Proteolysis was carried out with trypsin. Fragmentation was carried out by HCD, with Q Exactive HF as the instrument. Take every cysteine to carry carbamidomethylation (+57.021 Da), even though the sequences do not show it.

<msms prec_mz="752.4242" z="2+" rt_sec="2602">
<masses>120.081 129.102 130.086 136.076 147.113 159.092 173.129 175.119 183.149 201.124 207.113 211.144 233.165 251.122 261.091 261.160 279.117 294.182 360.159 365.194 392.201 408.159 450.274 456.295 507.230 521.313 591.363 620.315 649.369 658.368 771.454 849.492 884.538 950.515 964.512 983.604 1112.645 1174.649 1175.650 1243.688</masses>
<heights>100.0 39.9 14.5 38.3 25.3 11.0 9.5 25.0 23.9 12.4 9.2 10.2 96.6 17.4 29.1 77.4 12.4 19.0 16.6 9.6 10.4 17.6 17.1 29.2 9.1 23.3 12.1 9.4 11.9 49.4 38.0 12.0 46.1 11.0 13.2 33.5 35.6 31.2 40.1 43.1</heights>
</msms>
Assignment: IFMEVLLHAGVFK
Assignment confidence: 0.99
Modified residues: none
Calculated mass: 1502.8319 Da
Mass error: +1.3 ppm
Intensity explained: 72%
Bond coverage: 10 of 12
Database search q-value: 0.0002
Precursor neutral mass: 1502.834 Da
Fragment ions: imm(F) 120.08; y1-H2O 129.10; y1-NH3 130.09; y1 147.11; a2 233.17; FM-CO internal 251.12; ME internal 261.09; b2 261.16; FM internal 279.12; y2 294.18; MEV internal 360.16; HAGV internal 365.19; b3 392.20; FME internal 408.16; y4 450.27; FMEV internal 507.23; y5 521.31; b5 620.32; y6 658.37; y7 771.45; y8 884.54; y9 983.60; y10 1112.65; y11 1243.69